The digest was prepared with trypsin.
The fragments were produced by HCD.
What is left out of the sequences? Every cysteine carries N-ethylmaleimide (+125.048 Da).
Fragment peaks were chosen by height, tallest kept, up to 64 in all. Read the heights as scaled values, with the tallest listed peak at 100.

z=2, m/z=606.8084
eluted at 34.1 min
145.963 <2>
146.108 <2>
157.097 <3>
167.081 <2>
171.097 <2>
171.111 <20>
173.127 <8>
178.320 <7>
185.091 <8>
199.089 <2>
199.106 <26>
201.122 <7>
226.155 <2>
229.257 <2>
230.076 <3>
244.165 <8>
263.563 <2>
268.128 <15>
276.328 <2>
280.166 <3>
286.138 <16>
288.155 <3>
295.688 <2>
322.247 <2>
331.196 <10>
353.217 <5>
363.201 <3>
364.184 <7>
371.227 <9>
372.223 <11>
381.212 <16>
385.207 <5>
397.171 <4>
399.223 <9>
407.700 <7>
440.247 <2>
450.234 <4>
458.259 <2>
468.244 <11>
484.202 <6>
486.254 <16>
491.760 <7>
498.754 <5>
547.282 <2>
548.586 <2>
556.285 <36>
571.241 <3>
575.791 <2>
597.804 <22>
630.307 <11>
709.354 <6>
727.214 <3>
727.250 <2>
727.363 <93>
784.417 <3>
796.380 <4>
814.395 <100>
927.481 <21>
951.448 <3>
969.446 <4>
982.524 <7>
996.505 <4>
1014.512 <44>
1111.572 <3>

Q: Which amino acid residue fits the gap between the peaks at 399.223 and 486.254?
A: The two peaks differ by 87.031; this matches serine (S), residue mass 87.032.

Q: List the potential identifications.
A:
- TPSISPPSDSPK (confidence 99%)

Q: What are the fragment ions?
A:
157.10: int. PS-CO
167.08: int. PS-H2O
171.11: a2
173.13: int. SI-CO
185.09: int. PS
199.11: b2
201.12: int. SI
226.16: y2-H2O
244.17: y2
268.13: b3-H2O
286.14: b3
288.16: int. SIS
331.20: y3
364.18: y7²⁺
371.23: a4
381.21: b4-H2O
385.21: int. PSIS
397.17: int. PPSD
399.22: b4
407.70: y8²⁺
458.26: a5
468.24: b5-H2O
484.20: int. PPSDS
486.25: b5
498.75: y10-H2O²⁺
547.28: y11-H2O²⁺
556.29: y11²⁺
597.80: precursor-H2O²⁺
630.31: y6
709.35: y7-H2O
727.36: y7
796.38: y8-H2O
814.40: y8
927.48: y9
951.45: b10-H2O
969.45: b10
996.51: y10-H2O
1014.51: y10
1111.57: y11

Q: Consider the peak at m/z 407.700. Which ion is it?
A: You are looking at y8²⁺ at m/z 407.700, which corresponds to the last 8 residues (SPPSDSPK), charge 2+.

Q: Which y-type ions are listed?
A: y2, y3, y6, y7, y8, y9, y10 and y11.